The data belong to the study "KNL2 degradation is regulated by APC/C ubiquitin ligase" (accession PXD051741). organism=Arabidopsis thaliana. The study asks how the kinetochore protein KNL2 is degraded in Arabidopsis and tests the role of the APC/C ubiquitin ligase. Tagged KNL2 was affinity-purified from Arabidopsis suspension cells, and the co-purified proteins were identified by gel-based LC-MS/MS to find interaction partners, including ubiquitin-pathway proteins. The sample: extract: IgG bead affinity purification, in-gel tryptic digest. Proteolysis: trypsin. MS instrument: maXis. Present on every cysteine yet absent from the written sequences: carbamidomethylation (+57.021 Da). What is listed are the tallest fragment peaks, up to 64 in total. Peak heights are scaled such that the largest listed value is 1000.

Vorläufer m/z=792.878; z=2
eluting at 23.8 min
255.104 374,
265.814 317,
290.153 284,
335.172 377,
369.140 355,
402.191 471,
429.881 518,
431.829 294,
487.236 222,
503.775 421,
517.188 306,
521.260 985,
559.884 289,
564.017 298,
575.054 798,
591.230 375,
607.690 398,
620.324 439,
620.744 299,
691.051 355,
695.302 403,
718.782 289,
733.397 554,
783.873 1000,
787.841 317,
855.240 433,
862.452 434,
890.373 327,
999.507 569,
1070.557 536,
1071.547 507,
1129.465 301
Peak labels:
* 521.260 = y5
* 620.324 = y6
* 733.397 = y7
* 862.452 = y8
* 999.507 = y9
* 1070.557 = y10
* 369.140 = b4-H2O
* 783.873 = precursor-H2O^2
What it could be:
1. EGEAQAHEIVSGTEK 90%
Theoretical neutral mass: 1583.7427 Da
Cleavages seen: 6 of 14
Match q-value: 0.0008
Order taken from the database: E1-Q5, S11-K15